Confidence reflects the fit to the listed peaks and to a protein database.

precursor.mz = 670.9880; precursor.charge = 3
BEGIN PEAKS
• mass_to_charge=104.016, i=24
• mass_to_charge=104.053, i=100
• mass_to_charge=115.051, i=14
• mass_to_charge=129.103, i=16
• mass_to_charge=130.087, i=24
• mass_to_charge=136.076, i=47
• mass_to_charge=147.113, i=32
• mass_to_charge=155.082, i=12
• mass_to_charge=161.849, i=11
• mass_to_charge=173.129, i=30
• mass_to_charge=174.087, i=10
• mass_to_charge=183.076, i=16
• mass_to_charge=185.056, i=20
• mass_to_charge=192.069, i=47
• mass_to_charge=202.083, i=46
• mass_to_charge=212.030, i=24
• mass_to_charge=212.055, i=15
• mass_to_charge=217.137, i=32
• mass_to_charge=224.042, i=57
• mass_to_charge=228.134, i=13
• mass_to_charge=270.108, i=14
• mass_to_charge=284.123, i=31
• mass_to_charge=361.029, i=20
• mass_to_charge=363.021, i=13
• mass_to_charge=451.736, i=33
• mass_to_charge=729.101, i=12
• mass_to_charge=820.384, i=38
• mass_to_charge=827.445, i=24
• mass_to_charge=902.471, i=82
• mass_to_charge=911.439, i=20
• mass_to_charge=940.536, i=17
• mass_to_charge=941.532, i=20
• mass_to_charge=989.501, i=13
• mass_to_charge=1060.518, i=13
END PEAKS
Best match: SNYDLNLMASPGDEMLIK
Conf.: 90%
PTMs: none; Chemical formula: C86H139N21O30S2; Intensity explained: 53%; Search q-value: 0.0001; Protein: Surfactin synthase subunit 3 (srfAC, Q08787); Residues: 384-401; Measured neutral mass: 2009.942 Da
Peaks accounted for: immonium M 104.053, y_1-H2O 129.103, y_1-NH3 130.087, immonium Y 136.076, y_1 147.113, int PG 155.082, a_2 174.087, b_2-NH3 185.056, b_2 202.083, int LN 228.134, int PGD 270.108, y_8^2+ 451.736, b_7 820.384, y_8 902.471, y_9 989.501

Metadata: Material from Bacillus subtilis subsp. subtilis str. 168 was analysed. Experimental condition: strain: 168. The digest was prepared with trypsin. Recorded on Q Exactive.